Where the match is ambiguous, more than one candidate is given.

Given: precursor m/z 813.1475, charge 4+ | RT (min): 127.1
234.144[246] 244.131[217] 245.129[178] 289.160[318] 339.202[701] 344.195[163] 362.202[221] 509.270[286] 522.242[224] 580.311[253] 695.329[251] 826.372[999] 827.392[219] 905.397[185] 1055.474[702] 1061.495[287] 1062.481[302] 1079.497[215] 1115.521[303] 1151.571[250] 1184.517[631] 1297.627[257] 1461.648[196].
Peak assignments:
234.144	y2 +SK
362.202	y3 +Q
509.270	y4 +F
580.311	y5 +A
695.329	y6 +D
826.372	y7 +M
1055.474	y9 +TQ
1184.517	y10 +E
1079.497	b10
344.195	y3-H2O
1061.495	b10-H2O
1062.481	b10-NH3
339.202	int. PIQ
Leading candidate: AQDGKDVYTTLSAPIQTYLETQMDAFQSK, probability 0.90
Mods: none; Formula: C142H221N35O50S; Precursor mass error: +1.9 ppm; Intensity explained: 69%; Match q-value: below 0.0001; Protein's organism: Streptococcus mutans; Order taken from the database: A1-T10, L11-L19, T21-Q22, S28-K29

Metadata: Source species: Streptococcus mutans serotype C. Protease used: trypsin. MS/MS acquired on Q Exactive HF.